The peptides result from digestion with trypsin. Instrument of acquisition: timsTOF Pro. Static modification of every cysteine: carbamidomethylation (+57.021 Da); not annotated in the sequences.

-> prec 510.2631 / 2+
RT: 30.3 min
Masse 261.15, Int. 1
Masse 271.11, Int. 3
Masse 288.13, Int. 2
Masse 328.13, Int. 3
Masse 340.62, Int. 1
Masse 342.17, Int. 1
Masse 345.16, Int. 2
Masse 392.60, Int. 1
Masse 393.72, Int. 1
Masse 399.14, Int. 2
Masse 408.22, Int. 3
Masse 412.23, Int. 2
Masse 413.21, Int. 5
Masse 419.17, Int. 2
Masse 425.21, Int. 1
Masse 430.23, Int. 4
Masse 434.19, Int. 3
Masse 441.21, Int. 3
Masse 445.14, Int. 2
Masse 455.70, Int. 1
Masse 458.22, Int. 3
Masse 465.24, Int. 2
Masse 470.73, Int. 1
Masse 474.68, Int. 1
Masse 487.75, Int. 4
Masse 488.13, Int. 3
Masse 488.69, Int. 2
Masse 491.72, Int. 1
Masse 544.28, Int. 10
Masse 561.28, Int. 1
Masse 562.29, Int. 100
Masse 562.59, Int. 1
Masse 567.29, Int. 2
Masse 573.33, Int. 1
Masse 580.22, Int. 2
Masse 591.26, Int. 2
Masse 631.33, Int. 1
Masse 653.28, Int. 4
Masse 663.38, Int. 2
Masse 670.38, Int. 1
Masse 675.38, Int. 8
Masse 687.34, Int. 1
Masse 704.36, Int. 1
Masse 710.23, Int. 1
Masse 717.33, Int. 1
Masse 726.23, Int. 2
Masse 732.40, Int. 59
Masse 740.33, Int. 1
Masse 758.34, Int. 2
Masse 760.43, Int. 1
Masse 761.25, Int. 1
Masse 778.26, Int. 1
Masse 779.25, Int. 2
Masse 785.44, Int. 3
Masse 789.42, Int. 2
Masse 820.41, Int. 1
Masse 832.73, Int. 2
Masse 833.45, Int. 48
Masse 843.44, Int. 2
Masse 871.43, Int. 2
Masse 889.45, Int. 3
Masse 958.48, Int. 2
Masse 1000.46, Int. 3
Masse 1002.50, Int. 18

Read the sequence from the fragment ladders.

For precursor m/z 510.2631 and charge 2+: neutral mass 1018.512 Da.

The y series is read from the C-terminus and starts from water plus a proton (19.018):
y ion 261.15: +242.13 = possibly E + L/I, or K + N
y ion 408.22: +147.07 = F
y ion 465.24: +57.02 = G
y ion 562.29: +97.05 = P
y ion 675.38: +113.09 = L/I
y ion 732.40: +57.02 = G
y ion 833.45: +101.05 = T
Delta mass, final y ion to intact peptide (MH+): 186.07 = W

Reading the b ions from the N-terminus, with a proton (1.007) as the start:
b2 288.13: +287.12 = possibly M + R, or T + W
b3 345.16: +57.03 = G

Sequence with mass gaps: WTGLPGF(242.13 Da). Mass does not tell L from I, so L stands for either.

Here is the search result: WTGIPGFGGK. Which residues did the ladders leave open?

242.13: GGK, 242.138 by calculation
Its calculated mass is 1018.524 Da, and the precursor gives 1018.512.

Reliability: confident
Interpreted peaks: 562.29 [y(6)], 732.40 [y(8)], 833.45 [y(9)], 675.38 [y(7)], 408.22 [y(4)], 345.16 [b(3)], 465.24 [y(5)], 288.13 [b(2)], 261.15 [y(3)]